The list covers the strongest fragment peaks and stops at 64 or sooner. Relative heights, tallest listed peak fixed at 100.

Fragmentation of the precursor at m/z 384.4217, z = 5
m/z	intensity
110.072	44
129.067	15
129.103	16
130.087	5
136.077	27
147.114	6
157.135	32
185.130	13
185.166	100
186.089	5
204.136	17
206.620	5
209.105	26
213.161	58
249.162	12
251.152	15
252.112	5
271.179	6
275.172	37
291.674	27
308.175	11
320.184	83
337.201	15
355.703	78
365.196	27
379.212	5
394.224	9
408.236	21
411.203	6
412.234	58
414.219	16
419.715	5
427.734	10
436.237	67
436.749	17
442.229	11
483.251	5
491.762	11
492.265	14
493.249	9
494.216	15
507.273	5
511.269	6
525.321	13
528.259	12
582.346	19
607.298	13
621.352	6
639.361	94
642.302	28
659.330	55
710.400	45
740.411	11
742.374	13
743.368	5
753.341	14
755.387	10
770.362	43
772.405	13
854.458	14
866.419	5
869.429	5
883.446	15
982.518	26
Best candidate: VLYLHNNQLLAGGLHAGK
Match confidence: 0.99
Modifications: none; Explained intensity: 72%; Cleavages seen: 12 of 17; Source protein: Interleukin-36 receptor antagonist protein (IL36RN, Q9UBH0); Protein's organism: Homo sapiens; Order taken from the database: V1-L2, Y3-N6
Matched peaks: 110.072 is Imm-H; 129.067 is int AG; 129.103 is y1-H2O; 130.087 is y1-NH3; 136.077 is Imm-Y; 147.114 is y1; 157.135 is int LA-CO; 185.130 is int LA; 185.166 is a2; 186.089 is int AGG; 204.136 is y2; 206.620 is y4 2+; 209.105 is int HA; 213.161 is b2; 251.152 is int LH; 252.112 is int HN; 275.172 is y3; 291.674 is y6 2+; 308.175 is int GLH; 320.184 is y7 2+; 355.703 is y8 2+; 365.196 is int LHN; 379.212 is int GLHA; 394.224 is y4-H2O; 412.234 is y4; 414.219 is int YLH; 427.734 is b7 2+; 483.251 is b8-NH3 2+; 491.762 is b8 2+; 492.265 is b8 2+ M+1; 494.216 is int HNNQ; 525.321 is y5; 528.259 is int YLHN; 582.346 is y6; 639.361 is y7; 710.400 is y8; 740.411 is b6; 854.458 is b7; 982.518 is b8

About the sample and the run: Species of origin: Homo sapiens. The digest was prepared with trypsin. Peptide fragmentation: HCD.